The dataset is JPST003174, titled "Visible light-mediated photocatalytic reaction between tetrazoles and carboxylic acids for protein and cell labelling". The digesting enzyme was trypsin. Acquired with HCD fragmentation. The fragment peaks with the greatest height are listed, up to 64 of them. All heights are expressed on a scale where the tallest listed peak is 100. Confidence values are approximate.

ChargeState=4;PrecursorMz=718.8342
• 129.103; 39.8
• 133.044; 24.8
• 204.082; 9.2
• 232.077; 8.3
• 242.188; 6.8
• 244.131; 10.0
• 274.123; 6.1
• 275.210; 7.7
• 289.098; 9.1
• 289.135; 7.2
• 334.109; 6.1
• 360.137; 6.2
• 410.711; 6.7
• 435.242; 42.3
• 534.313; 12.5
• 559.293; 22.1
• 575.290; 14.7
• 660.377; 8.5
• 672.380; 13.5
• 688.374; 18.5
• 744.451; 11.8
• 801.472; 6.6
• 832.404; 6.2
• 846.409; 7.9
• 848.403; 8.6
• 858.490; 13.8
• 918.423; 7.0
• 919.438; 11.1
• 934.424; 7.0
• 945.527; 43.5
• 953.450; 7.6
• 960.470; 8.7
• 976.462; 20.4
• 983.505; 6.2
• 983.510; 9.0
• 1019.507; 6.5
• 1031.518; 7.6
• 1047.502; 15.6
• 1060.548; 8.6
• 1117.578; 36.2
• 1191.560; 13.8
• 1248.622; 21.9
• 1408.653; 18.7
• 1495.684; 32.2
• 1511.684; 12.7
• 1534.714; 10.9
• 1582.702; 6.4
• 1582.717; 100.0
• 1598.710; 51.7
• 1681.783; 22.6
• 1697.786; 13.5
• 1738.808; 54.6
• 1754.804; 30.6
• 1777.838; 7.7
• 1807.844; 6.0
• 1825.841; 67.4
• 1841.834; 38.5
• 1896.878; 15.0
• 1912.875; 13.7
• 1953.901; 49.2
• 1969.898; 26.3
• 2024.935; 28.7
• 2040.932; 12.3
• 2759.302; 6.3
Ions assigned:
y15: 1582.717
y18: 1825.841
y17: 1738.808
y20: 1953.901
y9: 945.527
y3: 435.242
y1-H2O: 129.103
y11: 1117.578
y14: 1495.684
y21: 2024.935
C(cam) immonium: 133.044
y16: 1681.783
y11++: 559.293
y12: 1248.622
b9: 976.462
y13: 1408.653
b6: 688.374
b10: 1047.502
y19: 1896.878
b5: 575.290
b12: 1191.560
y8: 858.490
y4: 534.313
y6: 744.451
b8: 919.438
int KD: 244.131
int C(+57.02)A-CO: 204.082
int C(+57.02)AG: 289.098
y10: 1060.548
b7: 848.403
a6: 660.377
int C(+57.02)A: 232.077
y2: 275.210
int C(+57.02)K: 289.135
b2: 242.188
y7: 801.472
a10: 1019.507
b10-CH4SO: 983.505
int C(+57.02)AGA: 360.137
int IC(+57.02): 274.123
int DAM(+15.99): 334.109
y18-H2O: 1807.844
Candidate: IKDAM(+15.99)IC(+57.02)AGASGVSSC(+57.02)MGDSGGPLVC(+57.02)KK
Match probability: 0.99
Modified residues: oxidation on M5, carbamidomethylation on C7, carbamidomethylation on C16 and carbamidomethylation on C26
Chemical formula: C115H198N34O41S5
Precursor mass error: +0.7 ppm
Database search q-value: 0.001
Order taken from the database: I1-K2, D3-M5, P23-L24